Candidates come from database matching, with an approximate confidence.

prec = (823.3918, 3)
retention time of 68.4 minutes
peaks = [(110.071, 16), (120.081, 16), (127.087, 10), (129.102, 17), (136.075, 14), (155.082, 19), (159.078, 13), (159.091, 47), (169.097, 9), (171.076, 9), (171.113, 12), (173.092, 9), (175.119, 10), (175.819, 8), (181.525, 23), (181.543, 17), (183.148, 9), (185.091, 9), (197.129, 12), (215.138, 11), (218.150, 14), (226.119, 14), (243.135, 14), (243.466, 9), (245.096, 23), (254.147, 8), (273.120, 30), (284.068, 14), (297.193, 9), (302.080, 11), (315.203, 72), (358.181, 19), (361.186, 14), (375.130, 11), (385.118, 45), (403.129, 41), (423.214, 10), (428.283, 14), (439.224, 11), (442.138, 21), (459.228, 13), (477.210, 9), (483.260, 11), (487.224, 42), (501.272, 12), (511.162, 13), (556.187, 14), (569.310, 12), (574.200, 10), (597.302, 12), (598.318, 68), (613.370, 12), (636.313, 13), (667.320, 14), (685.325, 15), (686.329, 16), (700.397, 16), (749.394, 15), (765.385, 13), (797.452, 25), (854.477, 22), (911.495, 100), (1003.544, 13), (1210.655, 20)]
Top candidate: C(pyrocam)SATGNPTPM(ox)LEWIGGPSGQLPAK
P(correct): 0.40
Also possible: C(pyrocam)SATGNP(ox)TPMLEWIGGPSGQLPAK, probability 0.15; C(pyrocam)SATGNPTP(ox)MLEWIGGPSGQLPAK, probability 0.15; another sequence or form, probability 0.30
The doubt is over which residue is modified.
Precursor neutral mass: 2467.154 Da
Fragment matches for the first candidate:
y2: 218.150
y3: 315.203
y4: 428.283
y6: 613.370
y7: 700.397
y8: 797.452
y9: 854.477
y10: 911.495
y12: 1210.655
b3: 302.080
b4: 403.129
b6: 574.200
y1-18: 129.102
y3-18: 297.193
b3-18: 284.068
b4-18: 385.118
b5-18: 442.138
b6-18: 556.187
a4: 375.130
int(GP-28): 127.087
int(GP): 155.082
int(SA): 159.078
int(PA): 169.097
int(IG): 171.113
int(AT): 173.092
int(PS): 185.091
int(LE-28): 215.138
int(LE): 243.135
int(PM(ox)): 245.096
int(TGN): 273.120
int(PM(ox)L): 358.181
int(TPM(ox)L): 459.228
int(PSGQL): 483.260
int(PM(ox)LE): 487.224
int(PTPM(ox)LE): 685.325
immonium W: 159.091

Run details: Sample source (organism): Mus musculus. Sample conditions: material: liver extracellular matrix scaffold; genotype: wild type (Mfap2+/+ littermate); treatment: carbon tetrachloride (CCl4) injection; time: 8 weeks of CCl4; extract: decellularized insoluble matrix, in-solution digest. The proteins had been digested by trypsin. Fragmentation: HCD; instrument: LTQ Orbitrap Elite.